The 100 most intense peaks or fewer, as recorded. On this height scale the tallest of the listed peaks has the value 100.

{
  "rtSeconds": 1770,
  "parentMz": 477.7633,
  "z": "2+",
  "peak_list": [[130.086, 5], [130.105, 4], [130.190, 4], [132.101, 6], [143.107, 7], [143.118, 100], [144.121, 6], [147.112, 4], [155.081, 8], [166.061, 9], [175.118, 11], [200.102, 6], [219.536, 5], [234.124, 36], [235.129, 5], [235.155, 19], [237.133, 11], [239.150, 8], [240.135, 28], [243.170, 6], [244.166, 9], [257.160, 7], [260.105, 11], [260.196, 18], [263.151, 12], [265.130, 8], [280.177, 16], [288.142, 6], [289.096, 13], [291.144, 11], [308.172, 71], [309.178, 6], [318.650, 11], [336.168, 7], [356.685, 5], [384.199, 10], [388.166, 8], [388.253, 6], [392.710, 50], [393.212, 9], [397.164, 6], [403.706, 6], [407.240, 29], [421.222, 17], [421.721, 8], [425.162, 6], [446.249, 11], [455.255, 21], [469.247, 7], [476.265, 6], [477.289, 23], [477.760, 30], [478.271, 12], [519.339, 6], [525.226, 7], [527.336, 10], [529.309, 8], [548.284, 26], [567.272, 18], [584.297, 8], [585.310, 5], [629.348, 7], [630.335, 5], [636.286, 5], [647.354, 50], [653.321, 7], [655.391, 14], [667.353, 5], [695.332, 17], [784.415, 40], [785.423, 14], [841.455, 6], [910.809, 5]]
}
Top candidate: [+57.0215]-LHVC[+57.0215]QKI [very likely, 85%]
PTMs: carbamidomethylation on the N-terminus and carbamidomethylation on C4
Explained intensity: 59%
Bonds covered: 6 of 6
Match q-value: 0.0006
Protein: Dickkopf-related protein 2 (Dkk2, Q9QYZ8)
Residues: 253-259
Protein's organism: Mus musculus
Precursor neutral mass: 953.512 Da
Residues the ladder does not order: none
Peaks accounted for:
132.10,y1
143.12,a1
144.12,a1 M+1
237.13,int(HV)
243.17,y2-NH3
257.16,int(QK)
260.11,int(VC[+57.0215])
260.20,y2
280.18,a2
289.10,int(C[+57.0215]Q)
308.17,b2
309.18,b2 M+1
384.20,y6-NH3^2
388.17,int(VC[+57.0215]Q)
388.25,y3
392.71,y6^2
393.21,y6^2 M+1
397.16,int(HVC[+57.0215])
403.71,b6-NH3^2
407.24,b3
469.25,precursor-NH3^2
477.76,precursor^2
525.23,int(HVC[+57.0215]Q)
548.28,y4
567.27,b4
630.34,y5-NH3
647.35,y5
695.33,b5
784.42,y6
785.42,y6 M+1

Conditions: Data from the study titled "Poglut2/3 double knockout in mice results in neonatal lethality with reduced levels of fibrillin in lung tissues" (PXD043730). Sample from Mus musculus. Enzyme: trypsin. Fragment spectra were generated by HCD and measured on Q Exactive.